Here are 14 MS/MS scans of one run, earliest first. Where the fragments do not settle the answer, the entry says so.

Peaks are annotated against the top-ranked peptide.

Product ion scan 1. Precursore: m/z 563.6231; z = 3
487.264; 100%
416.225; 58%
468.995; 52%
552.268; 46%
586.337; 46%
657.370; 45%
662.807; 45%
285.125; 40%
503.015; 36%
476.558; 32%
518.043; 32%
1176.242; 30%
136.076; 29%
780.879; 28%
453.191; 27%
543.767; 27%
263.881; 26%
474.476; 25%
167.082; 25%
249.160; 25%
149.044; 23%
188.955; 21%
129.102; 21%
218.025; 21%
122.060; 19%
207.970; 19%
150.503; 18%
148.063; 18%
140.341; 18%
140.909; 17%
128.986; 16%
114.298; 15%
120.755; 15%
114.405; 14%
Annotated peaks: {"y5": 487.264, "y4": 416.225, "b10(2+)": 552.268, "y6": 586.337, "y7": 657.370, "imm Y": 136.076, "y15(2+)": 780.879}
Candidates:
1. KGYRHDSSTAVAGSPR (90%)
Backbone bonds with an ion: 5 of 15
Protein: Activating signal cointegrator 1 complex subunit 2 (ASCC2, Q9H1I8)
Species: Homo sapiens
Order not shown by the fragments: G2-T9, G13-R16

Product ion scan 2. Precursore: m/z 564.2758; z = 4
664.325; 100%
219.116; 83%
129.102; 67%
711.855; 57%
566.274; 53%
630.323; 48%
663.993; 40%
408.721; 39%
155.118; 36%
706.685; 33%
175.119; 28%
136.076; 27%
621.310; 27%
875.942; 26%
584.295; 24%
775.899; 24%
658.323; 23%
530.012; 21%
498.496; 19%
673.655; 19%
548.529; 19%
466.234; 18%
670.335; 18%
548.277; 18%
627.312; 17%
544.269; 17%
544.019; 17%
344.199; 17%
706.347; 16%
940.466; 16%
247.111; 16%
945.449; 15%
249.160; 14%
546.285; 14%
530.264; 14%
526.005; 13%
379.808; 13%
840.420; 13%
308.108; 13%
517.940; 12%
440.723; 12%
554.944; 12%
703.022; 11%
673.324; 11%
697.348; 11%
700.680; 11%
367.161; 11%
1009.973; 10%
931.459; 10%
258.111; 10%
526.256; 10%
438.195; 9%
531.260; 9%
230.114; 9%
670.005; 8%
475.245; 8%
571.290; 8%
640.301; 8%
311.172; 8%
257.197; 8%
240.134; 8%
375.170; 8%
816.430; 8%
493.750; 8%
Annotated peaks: {"a2": 219.116, "y11(2+)": 711.855, "y9(2+)": 566.274, "y10(2+)": 630.323, "y6(2+)": 408.721, "y1": 175.119, "imm Y": 136.076, "y10-18(2+)": 621.310, "y14(2+)": 875.942, "y14(3+)": 584.295, "y12(2+)": 775.899, "precursor-64(4+)+i": 548.529, "y7(2+)": 466.234, "y16(3+)+i": 670.335, "precursor-64(4+)": 548.277, "y15(3+)": 627.312, "y5(2+)": 344.199, "y15(2+)": 940.466, "b2": 247.111, "y13(2+)": 840.420, "y17(3+)": 703.022, "y7": 931.459, "int. QE": 258.111, "int. QE-28": 230.114, "y16(3+)": 670.005, "y4-17": 571.290, "b3-64": 311.172, "b3": 375.170, "y6": 816.430}
Candidates:
1. M(+15.99)VQEAEKYKAEDEVQRER (99%)
Backbone bonds with an ion: 13 of 17
Protein: Heat shock 70 kDa protein 1A (HSPA1A, P0DMV8)
Species: Homo sapiens
Order not shown by the fragments: A10-E11, V14-E17

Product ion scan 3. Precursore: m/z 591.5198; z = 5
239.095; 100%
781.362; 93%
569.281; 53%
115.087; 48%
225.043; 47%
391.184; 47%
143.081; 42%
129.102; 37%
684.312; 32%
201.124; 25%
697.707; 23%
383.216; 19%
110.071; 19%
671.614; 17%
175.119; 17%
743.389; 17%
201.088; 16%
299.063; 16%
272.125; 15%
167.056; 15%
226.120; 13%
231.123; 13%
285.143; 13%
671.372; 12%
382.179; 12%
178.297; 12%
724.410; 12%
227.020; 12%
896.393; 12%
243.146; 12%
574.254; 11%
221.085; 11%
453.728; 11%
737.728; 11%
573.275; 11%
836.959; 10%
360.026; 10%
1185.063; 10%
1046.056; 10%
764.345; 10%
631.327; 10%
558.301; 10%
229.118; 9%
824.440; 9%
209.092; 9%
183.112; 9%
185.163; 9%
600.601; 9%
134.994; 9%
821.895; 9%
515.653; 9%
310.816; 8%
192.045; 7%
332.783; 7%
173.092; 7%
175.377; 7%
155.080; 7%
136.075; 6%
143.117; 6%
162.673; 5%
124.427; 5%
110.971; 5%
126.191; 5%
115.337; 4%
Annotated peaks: {"y7": 781.362, "y5": 569.281, "a2": 115.087, "y7(2+)": 391.184, "b2": 143.081, "y6": 684.312, "int. SL": 201.124, "y19(3+)": 697.707, "y3": 383.216, "imm H": 110.071, "y1": 175.119, "y20(3+)": 743.389, "int. AE": 201.088, "b3": 272.125, "y5(2+)": 285.143, "y7-18(2+)": 382.179, "y8": 896.393, "int. NK": 243.146, "y19(2+)": 1046.056, "y7-17": 764.345, "int. EV": 229.118, "int. SL-18": 183.112, "int. AE-28": 173.092}
Candidates:
1. AAEVLNKHSLSGRPLKVKEDPDGEHAR (90%)
Backbone bonds with an ion: 10 of 26
Protein: Heterogeneous nuclear ribonucleoprotein M (HNRNPM, P52272)
Species: Homo sapiens
Order not shown by the fragments: V4-K7, S9-E19, G23-E24, H25-A26

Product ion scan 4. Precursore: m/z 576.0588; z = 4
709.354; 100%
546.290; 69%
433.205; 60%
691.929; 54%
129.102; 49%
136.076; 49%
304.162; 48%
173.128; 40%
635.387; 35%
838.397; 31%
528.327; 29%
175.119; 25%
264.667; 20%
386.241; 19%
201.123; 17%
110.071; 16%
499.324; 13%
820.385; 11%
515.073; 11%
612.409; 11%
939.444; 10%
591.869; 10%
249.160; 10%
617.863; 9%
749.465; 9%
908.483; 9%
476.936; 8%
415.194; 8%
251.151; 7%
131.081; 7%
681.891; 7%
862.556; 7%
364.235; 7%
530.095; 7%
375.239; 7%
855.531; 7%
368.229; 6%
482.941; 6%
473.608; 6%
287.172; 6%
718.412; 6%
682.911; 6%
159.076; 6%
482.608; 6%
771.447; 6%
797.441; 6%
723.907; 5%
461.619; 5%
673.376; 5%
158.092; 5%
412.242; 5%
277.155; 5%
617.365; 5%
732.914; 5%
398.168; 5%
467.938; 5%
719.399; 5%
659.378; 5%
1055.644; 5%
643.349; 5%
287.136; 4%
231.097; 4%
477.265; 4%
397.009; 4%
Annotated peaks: {"y5": 709.354, "y4": 546.290, "y3": 433.205, "imm Y": 136.076, "y2": 304.162, "y6": 838.397, "y1": 175.119, "b4": 386.241, "imm H": 110.071, "b5": 499.324, "y6-18": 820.385, "b6": 612.409, "y7": 939.444, "int. YL-28": 249.160, "b11(2+)": 617.863, "b7": 749.465, "y3-18": 415.194, "int. LH": 251.151, "a2": 131.081, "b12(2+)": 681.891, "b8": 862.556, "int. ILH": 364.235, "b7(2+)": 375.239, "b4-18": 368.229, "b3": 287.172, "b2": 159.076, "b13-17(2+)": 723.907, "b12-17(2+)": 673.376, "y1-17": 158.092, "b11(3+)": 412.242, "int. YL": 277.155, "y2-17": 287.136, "int. TE": 231.097}
Candidates:
1. GTKVILHLKEDQTEYLEER (99%)
Backbone bonds with an ion: 15 of 18
Order not shown by the fragments: G1-T2, K9-D11

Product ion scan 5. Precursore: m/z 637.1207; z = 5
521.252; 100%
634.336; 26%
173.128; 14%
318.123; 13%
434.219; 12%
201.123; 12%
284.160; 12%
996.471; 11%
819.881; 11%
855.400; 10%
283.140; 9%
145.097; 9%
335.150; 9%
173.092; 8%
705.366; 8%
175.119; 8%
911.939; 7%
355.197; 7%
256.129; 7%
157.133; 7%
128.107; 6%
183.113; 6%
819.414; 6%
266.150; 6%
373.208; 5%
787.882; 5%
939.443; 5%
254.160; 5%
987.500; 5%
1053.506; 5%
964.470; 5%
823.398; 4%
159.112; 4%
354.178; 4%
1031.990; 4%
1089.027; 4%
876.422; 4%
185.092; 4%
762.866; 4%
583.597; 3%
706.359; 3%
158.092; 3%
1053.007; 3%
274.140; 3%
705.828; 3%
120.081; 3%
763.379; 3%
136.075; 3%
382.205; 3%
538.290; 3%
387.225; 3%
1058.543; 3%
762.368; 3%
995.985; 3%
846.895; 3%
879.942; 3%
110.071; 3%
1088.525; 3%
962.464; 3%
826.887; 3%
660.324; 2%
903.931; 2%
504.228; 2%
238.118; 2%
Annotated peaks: {"y4": 521.252, "y5": 634.336, "a2": 173.128, "y2-17": 318.123, "y3": 434.219, "b2": 201.123, "b3-18": 284.160, "int. PAN": 283.140, "int. TA-28": 145.097, "y2": 335.150, "int. TA": 173.092, "y6": 705.366, "y1": 175.119, "b4-18": 355.197, "int. TTA-18": 256.129, "b2-18": 183.113, "y7": 819.414, "b4": 373.208, "y9": 987.500, "b20-18(2+)": 1053.506, "int. APAN": 354.178, "b21-18(2+)": 1089.027, "y1-17": 158.092, "int. TTA": 274.140, "int. TTAL": 387.225, "y10": 1058.543, "b17(2+)": 879.942, "imm H": 110.071, "y4-17": 504.228}
Candidates:
1. VTTALGGSVLTGRTM(+15.99)HC(+57.02)HLDAPANAISVC(+57.02)R (90%)
Backbone bonds with an ion: 12 of 29
Protein: GATOR2 complex protein WDR24 (WDR24, Q96S15)
Species: Homo sapiens
Order not shown by the fragments: V1-T2, T3-A4, L5-C17, H18-D20, P22-A23

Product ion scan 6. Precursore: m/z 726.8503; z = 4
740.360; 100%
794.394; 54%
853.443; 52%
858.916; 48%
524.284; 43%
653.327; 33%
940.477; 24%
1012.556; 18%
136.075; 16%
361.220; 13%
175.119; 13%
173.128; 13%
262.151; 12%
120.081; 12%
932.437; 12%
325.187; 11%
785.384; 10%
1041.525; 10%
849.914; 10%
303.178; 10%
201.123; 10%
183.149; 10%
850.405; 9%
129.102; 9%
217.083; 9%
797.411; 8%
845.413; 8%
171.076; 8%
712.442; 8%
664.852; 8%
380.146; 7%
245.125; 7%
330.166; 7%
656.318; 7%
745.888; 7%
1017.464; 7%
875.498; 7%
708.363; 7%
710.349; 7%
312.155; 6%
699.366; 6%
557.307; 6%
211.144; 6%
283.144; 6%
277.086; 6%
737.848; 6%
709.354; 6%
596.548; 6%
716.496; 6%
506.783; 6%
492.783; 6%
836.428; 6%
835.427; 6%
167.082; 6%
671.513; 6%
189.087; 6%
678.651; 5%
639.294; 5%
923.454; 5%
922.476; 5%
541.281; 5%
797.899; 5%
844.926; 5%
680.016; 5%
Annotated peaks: {"y6": 740.360, "b14(2+)": 794.394, "y7": 853.443, "b15(2+)": 858.916, "y4": 524.284, "y5": 653.327, "y8": 940.477, "b8": 1012.556, "imm Y": 136.075, "y3": 361.220, "y1": 175.119, "a2": 173.128, "y2": 262.151, "b16(2+)": 932.437, "b14-18(2+)": 785.384, "y9": 1041.525, "b15-18(2+)": 849.914, "b2": 201.123, "b15-17(2+)": 850.405, "int. SE": 217.083, "int. TS-18": 171.076, "b6": 712.442, "b11(2+)": 664.852, "int. SEY": 380.146, "y2-17": 245.125, "b3": 330.166, "b18-18(2+)": 1017.464, "b7": 875.498, "b12(2+)": 708.363, "b3-18": 312.155, "b12-18(2+)": 699.366, "b9(2+)": 557.307, "int. EM(+15.99)": 277.086, "b8(2+)": 506.783, "y7-18+i": 836.428, "y7-18": 835.427, "int. TS": 189.087, "y8-17": 923.454}
Candidates:
1. LSELLRYHTSQSGDEM(+15.99)TSLSEYVSR (99%)
Backbone bonds with an ion: 19 of 24
Protein: Heat shock protein HSP 90-beta (HSP90AB1, P08238)
Species: Homo sapiens
Order not shown by the fragments: L1-S2, L4-R6, S10-Q11, G13-D14

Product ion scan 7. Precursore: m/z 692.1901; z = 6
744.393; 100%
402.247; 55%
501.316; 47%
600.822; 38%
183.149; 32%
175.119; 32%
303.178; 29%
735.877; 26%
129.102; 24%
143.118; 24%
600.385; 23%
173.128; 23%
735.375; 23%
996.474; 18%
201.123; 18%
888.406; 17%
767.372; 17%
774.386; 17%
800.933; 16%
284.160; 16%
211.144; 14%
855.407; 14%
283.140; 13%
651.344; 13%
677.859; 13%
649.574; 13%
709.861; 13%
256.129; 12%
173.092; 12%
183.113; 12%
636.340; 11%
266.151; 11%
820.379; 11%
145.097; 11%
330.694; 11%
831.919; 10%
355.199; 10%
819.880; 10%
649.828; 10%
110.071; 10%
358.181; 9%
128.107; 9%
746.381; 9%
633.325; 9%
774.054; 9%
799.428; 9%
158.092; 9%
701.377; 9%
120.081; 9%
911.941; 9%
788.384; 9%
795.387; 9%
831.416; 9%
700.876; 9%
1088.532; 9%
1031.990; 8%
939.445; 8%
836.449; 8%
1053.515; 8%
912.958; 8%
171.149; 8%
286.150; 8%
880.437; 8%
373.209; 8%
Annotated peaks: {"y14(2+)": 744.393, "y4": 402.247, "y5": 501.316, "y1": 175.119, "y3": 303.178, "y14-17(2+)": 735.877, "y6": 600.385, "a2": 173.128, "b2": 201.123, "y15(2+)": 800.933, "b3-18": 284.160, "int. PAN": 283.140, "y12(2+)": 651.344, "int. TA": 173.092, "b2-18": 183.113, "int. TA-28": 145.097, "b4-18": 355.199, "imm H": 110.071, "y1-17": 158.092, "y13(2+)+i": 701.377, "b23(3+)": 788.384, "y13(2+)": 700.876, "y16(2+)": 836.449, "b20-18(2+)": 1053.515, "y3-17": 286.150, "b4": 373.209}
Candidates:
1. VTTALGGSVLTGRTM(+15.99)HC(+57.02)HLDAPANAISVC(+57.02)RDAAQVVVAGR (90%)
Backbone bonds with an ion: 13 of 39
Protein: GATOR2 complex protein WDR24 (WDR24, Q96S15)
Species: Homo sapiens
Order not shown by the fragments: V1-T2, T3-A4, L5-A23, C29-Q34, A38-G39

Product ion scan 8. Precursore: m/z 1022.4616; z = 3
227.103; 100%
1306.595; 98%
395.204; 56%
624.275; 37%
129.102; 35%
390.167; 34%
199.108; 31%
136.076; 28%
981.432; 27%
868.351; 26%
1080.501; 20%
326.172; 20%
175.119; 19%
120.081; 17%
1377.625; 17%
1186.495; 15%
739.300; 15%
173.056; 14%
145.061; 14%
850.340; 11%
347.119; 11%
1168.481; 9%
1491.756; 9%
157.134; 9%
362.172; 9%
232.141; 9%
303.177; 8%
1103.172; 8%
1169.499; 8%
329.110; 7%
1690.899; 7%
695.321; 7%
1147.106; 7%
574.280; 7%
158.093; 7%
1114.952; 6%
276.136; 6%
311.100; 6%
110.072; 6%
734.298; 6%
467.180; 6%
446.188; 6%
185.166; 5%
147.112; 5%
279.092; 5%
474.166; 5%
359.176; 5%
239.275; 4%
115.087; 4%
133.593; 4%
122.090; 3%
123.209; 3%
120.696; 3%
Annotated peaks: {"int. PE": 227.103, "y11": 1306.595, "y3": 395.204, "y5": 624.275, "int. PEY": 390.167, "int. TP": 199.108, "imm Y": 136.076, "y8": 981.432, "y7": 868.351, "y9": 1080.501, "int. PEV": 326.172, "y1": 175.119, "imm F": 120.081, "y12": 1377.625, "b11": 1186.495, "y6": 739.300, "b2": 173.056, "a2": 145.061, "y7-18": 850.340, "b11-18": 1168.481, "y2": 232.141, "y1-17": 158.093, "int. M(+15.99)K": 276.136, "b5-18": 474.166}
Candidates:
1. DGATM(+15.99)KTFC(+57.02)GTPEYLAPEVLEDNDYGR (90%)
Backbone bonds with an ion: 12 of 26
Order not shown by the fragments: D1-G2, A3-T11, P12-L15, P17-E18, N23-D24

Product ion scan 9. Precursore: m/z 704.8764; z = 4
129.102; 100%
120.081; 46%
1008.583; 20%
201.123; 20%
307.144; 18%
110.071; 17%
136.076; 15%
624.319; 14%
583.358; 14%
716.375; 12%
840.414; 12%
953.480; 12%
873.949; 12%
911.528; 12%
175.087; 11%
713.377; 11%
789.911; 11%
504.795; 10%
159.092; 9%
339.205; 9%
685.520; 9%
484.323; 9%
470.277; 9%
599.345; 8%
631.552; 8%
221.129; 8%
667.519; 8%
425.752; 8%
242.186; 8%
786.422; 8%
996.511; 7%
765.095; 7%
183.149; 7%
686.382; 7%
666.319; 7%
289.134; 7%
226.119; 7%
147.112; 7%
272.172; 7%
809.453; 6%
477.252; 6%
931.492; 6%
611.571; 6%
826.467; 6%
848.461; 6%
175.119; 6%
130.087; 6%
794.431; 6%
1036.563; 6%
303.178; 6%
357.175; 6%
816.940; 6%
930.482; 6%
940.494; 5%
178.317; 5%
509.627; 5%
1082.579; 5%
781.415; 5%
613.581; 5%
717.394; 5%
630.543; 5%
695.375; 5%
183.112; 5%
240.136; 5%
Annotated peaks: {"y1-18": 129.102, "imm F": 120.081, "a2": 201.123, "y2": 307.144, "imm H": 110.071, "y5": 624.319, "y8": 953.480, "y15(2+)": 873.949, "b6": 713.377, "b3-18": 339.205, "b5": 599.345, "y2-18": 289.134, "y1": 147.112, "b7-17": 809.453, "y4": 477.252, "b7": 826.467, "y1-17": 130.087, "int. LEN": 357.175, "y16(2+)": 930.482, "b8-17": 940.494, "b6-18": 695.375}
Candidates:
1. DIKLENLMLDKDGHIKITDFGLC(+57.02)K (45%)
2. DLKLENLMLDKDGHIKITDFGLC(+57.02)K (45%)

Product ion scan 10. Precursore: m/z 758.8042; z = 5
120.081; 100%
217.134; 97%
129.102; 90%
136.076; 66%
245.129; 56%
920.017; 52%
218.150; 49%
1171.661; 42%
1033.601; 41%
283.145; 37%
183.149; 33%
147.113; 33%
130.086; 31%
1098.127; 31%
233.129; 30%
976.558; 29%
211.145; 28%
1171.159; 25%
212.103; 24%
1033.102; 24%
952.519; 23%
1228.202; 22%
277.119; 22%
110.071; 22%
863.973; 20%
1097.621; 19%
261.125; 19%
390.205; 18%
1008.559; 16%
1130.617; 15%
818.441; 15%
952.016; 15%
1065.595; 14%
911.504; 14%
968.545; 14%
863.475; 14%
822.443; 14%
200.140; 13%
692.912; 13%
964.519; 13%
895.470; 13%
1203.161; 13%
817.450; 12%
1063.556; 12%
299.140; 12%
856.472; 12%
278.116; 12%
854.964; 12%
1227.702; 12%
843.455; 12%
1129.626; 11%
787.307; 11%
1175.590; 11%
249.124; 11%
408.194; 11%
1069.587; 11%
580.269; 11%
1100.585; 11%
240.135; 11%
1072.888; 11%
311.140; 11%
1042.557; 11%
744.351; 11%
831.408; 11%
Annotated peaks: {"imm F": 120.081, "y1-18": 129.102, "imm Y": 136.076, "y16-64(2+)": 920.017, "y2": 218.150, "y20-64(2+)+i": 1171.661, "a2": 183.149, "y1": 147.113, "y1-17": 130.086, "y17-64(2+)": 976.558, "b2": 211.145, "y20-64(2+)": 1171.159, "y16(2+)+i": 952.519, "imm H": 110.071, "y15-64(2+)+i": 863.973, "y10-18": 1097.621, "int. LFE": 390.205, "y17(2+)": 1008.559, "y16(2+)": 952.016, "y9": 968.545, "y15-64(2+)": 863.475, "y2-18": 200.140, "y12(2+)": 692.912, "y15(2+)": 895.470, "y20(2+)": 1203.161, "y19(2+)": 1129.626, "int. PFY": 408.194, "b13(2+)": 831.408}
Candidates:
1. LPFYNQDHEKLFELILM(+15.99)EEIRFPRTLGPEAK (90%)
Backbone bonds with an ion: 11 of 30
Protein: RAC-alpha serine/threonine-protein kinase (AKT1, P31749)
Species: Homo sapiens
Order not shown by the fragments: L1-P2, F3-L11, M17-E19, I20-F22, P23-E29

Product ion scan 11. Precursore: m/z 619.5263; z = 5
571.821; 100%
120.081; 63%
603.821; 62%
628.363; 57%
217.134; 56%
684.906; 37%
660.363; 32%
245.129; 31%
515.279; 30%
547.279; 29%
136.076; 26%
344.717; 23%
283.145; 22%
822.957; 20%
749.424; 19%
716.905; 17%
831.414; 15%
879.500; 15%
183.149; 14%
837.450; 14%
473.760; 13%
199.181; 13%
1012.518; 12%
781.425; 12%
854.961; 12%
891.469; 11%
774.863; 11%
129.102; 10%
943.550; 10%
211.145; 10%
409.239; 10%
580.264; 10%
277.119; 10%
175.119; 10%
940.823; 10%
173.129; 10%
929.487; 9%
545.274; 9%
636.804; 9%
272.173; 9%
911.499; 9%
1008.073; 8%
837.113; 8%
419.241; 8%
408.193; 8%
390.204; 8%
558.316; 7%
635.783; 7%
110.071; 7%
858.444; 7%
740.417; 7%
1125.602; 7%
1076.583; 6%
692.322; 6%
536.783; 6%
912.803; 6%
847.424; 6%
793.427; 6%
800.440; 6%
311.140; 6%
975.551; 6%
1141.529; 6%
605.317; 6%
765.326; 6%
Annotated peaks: {"y9-64(2+)": 571.821, "imm F": 120.081, "y9(2+)": 603.821, "y10-64(2+)": 628.363, "int. PF-28": 217.134, "y11-64(2+)": 684.906, "y10(2+)": 660.363, "int. PF": 245.129, "y8-64(2+)": 515.279, "y8(2+)": 547.279, "imm Y": 136.076, "y5(2+)": 344.717, "int. FY-28": 283.145, "y13-64(2+)": 822.957, "y12-64(2+)": 749.424, "y11(2+)": 716.905, "y14-64(2+)": 879.500, "a2": 183.149, "y7(2+)": 473.760, "y12(2+)": 781.425, "y13(2+)": 854.961, "y15-64(2+)": 943.550, "b2": 211.145, "y6(2+)": 409.239, "int. FE": 277.119, "y1": 175.119, "y7-17": 929.487, "b10(2+)": 636.804, "y2": 272.173, "y14(2+)": 911.499, "y3": 419.241, "int. PFY": 408.193, "int. LFE": 390.204, "y4-17": 558.316, "imm H": 110.071, "y20(3+)": 858.444, "y21(3+)": 912.803, "y6-17": 800.440, "int. FY": 311.140, "y15(2+)": 975.551, "int. PFYNQD": 765.326}
Candidates:
1. LPFYNQDHEKLFELILM(+15.99)EEIRFPR (99%)
Backbone bonds with an ion: 17 of 23
Protein: RAC-alpha serine/threonine-protein kinase (AKT1, P31749)
Species: Homo sapiens
Order not shown by the fragments: L1-P2, N5-E9, I20-R21

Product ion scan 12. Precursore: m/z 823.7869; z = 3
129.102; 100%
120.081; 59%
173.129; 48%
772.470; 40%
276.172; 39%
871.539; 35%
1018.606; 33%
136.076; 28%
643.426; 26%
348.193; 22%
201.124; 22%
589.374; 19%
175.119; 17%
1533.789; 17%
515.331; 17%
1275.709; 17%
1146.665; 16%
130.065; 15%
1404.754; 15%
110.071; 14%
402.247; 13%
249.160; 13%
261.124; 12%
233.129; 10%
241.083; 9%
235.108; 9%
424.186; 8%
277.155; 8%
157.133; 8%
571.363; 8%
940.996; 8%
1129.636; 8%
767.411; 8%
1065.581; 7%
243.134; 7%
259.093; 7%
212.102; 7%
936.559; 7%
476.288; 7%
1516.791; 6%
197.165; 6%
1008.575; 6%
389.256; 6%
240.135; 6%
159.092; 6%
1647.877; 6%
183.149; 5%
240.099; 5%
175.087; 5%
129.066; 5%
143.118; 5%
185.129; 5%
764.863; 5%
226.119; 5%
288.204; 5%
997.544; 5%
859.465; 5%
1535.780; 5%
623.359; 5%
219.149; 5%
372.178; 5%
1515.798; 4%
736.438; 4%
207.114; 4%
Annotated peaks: {"imm F": 120.081, "a2": 173.129, "y6": 772.470, "int. FK": 276.172, "y7": 871.539, "y8": 1018.606, "imm Y": 136.076, "y5": 643.426, "b3": 348.193, "b2": 201.124, "b5": 589.374, "y1": 175.119, "y12": 1533.789, "y4": 515.331, "y10": 1275.709, "y9": 1146.665, "y11": 1404.754, "y3": 402.247, "int. IY-28": 249.160, "int. EE-18": 241.083, "int. YA": 235.108, "int. IY": 277.155, "int. AI-28": 157.133, "b5-18": 571.363, "y15(2+)": 940.996, "y9-17": 1129.636, "int. IE": 243.134, "int. EE": 259.093, "b8": 936.559, "b4": 476.288, "int. IFK": 389.256, "int. AI": 185.129, "y2": 288.204, "y16(2+)": 997.544, "y14(2+)": 859.465, "int. IEE": 372.178, "int. YA-28": 207.114}
Candidates:
1. SIFKIYAIEEEQFVEKLNLR (99%)
Backbone bonds with an ion: 17 of 19
Protein: GATOR2 complex protein WDR24 (WDR24, Q96S15)
Species: Homo sapiens
Order not shown by the fragments: S1-I2, A7-I8

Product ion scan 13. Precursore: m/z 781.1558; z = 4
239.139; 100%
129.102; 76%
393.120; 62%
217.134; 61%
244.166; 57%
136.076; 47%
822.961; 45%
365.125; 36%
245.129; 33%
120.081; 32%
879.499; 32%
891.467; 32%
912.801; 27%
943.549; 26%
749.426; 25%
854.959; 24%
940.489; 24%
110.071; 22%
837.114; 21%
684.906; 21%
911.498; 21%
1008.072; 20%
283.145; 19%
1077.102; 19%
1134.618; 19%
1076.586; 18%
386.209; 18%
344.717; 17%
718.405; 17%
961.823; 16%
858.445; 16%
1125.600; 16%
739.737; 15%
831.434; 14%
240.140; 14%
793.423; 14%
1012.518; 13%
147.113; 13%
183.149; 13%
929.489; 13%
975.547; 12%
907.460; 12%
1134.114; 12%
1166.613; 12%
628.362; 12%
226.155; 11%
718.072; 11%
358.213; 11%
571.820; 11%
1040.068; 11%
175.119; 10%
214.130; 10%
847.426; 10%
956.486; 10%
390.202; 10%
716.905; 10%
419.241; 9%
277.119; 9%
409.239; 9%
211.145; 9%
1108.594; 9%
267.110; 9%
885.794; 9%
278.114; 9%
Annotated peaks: {"imm Y": 136.076, "y13-64(2+)": 822.961, "imm F": 120.081, "y14-64(2+)": 879.499, "y13(2+)": 854.959, "imm H": 110.071, "y11-64(2+)": 684.906, "y14(2+)": 911.498, "y5(2+)": 344.717, "a2": 183.149, "y7-17": 929.489, "b3": 358.213, "y1": 175.119, "y11(2+)": 716.905, "y3": 419.241, "y6(2+)": 409.239, "b2": 211.145}
Candidates:
1. LPFYNQDHERLFELILM(+15.99)EEIRFPR (90%)
Backbone bonds with an ion: 9 of 23
Protein: RAC-beta serine/threonine-protein kinase (AKT2, P31751)
Species: Homo sapiens
Order not shown by the fragments: L1-P2, Y4-R10, F12-E13, L14-E18, I20-R21, F22-P23

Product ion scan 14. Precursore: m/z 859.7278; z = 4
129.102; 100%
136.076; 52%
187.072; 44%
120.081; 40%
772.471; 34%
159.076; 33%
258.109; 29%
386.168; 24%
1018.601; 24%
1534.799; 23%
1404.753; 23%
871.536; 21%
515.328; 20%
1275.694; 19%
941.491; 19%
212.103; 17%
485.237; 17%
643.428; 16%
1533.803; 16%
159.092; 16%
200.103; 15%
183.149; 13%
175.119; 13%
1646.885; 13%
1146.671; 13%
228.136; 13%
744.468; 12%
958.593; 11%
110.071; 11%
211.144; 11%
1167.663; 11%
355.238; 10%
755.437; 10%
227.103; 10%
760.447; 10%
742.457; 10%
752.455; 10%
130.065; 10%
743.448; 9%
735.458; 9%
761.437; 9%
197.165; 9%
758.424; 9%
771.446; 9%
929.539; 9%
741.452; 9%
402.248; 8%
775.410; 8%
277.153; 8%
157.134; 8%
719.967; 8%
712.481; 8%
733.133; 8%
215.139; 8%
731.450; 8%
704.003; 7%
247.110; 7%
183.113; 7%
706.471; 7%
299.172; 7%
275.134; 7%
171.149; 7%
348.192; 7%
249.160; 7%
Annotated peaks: {"imm Y": 136.076, "b2": 187.072, "imm F": 120.081, "y6": 772.471, "a2": 159.076, "b3": 258.109, "b4": 386.168, "y8": 1018.601, "y12+i": 1534.799, "y11": 1404.753, "y7": 871.536, "y4": 515.328, "y10": 1275.694, "b5": 485.237, "y5": 643.428, "y12": 1533.803, "int. AQ": 200.103, "y1": 175.119, "y13": 1646.885, "y9": 1146.671, "int. QV": 228.136, "b12": 1167.663, "y6-17": 755.437, "y3": 402.248, "int. IY": 277.153, "int. AQV": 299.172, "int. SIF": 348.192, "int. IY-28": 249.160}
Candidates:
1. DAAQVVVAGRSIFKIYAIEEEQFVEKLNLR (99%)
Backbone bonds with an ion: 17 of 29
Protein: GATOR2 complex protein WDR24 (WDR24, Q96S15)
Species: Homo sapiens
Order not shown by the fragments: D1-A2, V6-I12, F13-A17, N28-L29

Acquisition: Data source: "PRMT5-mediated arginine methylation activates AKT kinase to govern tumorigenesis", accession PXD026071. The specimen is from Homo sapiens. Recorded for this sample: strain: HEK293T; material: cells; genotype: HA-AKT1 overexpression; time: 48 h post transfection; extract: HA immunoprecipitation, AKT1 gel band. The peptides come from proteins digested with trypsin. Tandem mass spectra were obtained on Orbitrap Fusion Lumos by means of HCD fragmentation.